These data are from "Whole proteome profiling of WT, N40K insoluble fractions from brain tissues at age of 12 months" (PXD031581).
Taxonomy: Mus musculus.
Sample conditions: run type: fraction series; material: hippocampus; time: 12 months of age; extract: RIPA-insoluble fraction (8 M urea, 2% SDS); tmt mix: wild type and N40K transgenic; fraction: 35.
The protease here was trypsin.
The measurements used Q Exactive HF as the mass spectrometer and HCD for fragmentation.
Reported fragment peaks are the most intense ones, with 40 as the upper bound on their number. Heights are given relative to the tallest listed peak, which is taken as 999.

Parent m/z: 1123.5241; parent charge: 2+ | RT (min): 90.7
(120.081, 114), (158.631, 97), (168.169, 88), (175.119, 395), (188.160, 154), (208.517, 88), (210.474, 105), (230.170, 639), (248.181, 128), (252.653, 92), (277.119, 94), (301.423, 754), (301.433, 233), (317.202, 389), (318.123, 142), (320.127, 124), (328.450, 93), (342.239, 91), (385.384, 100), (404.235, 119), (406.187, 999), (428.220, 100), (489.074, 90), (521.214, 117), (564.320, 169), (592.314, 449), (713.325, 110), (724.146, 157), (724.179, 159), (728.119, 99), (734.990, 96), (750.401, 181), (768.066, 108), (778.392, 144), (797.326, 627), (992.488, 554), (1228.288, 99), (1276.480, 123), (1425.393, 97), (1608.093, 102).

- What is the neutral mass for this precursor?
  In daltons, 2245.034, from (m/z − 1.00728) × 2.

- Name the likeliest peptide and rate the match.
    (tmt)-SSTSWVDITQDFEDAC(cam)R, 90%

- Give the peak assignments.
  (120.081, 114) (imm F), (158.631, 97) (none), (168.169, 88) (none), (175.119, 395) (y1), (188.160, 154) (none), (208.517, 88) (none), (210.474, 105) (none), (230.170, 639) (cleaved tag), (248.181, 128) (none), (252.653, 92) (none), (277.119, 94) (int. FE), (301.423, 754) (none), (301.433, 233) (none), (317.202, 389) (b1), (318.123, 142) (y2-NH3), (320.127, 124) (none), (328.450, 93) (none), (342.239, 91) (none), (385.384, 100) (none), (404.235, 119) (b2), (406.187, 999) (y3), (428.220, 100) (none), (489.074, 90) (none), (521.214, 117) (y4), (564.320, 169) (a4), (592.314, 449) (b4), (713.325, 110) (none), (724.146, 157) (none), (724.179, 159) (none), (728.119, 99) (none), (734.990, 96) (none), (750.401, 181) (a5), (768.066, 108) (none), (778.392, 144) (b5), (797.326, 627) (y6), (992.488, 554) (b7), (1228.288, 99) (none), (1276.480, 123) (none), (1425.393, 97) (none), (1608.093, 102) (none).

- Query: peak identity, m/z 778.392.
  Ion b5 is the peak at m/z 778.392: the first 5 residues (SSTSW), charge 1+.

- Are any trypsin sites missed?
  There are none.

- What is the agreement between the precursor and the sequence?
  m/z (calc) = 1123.5153; error = +7.8 ppm.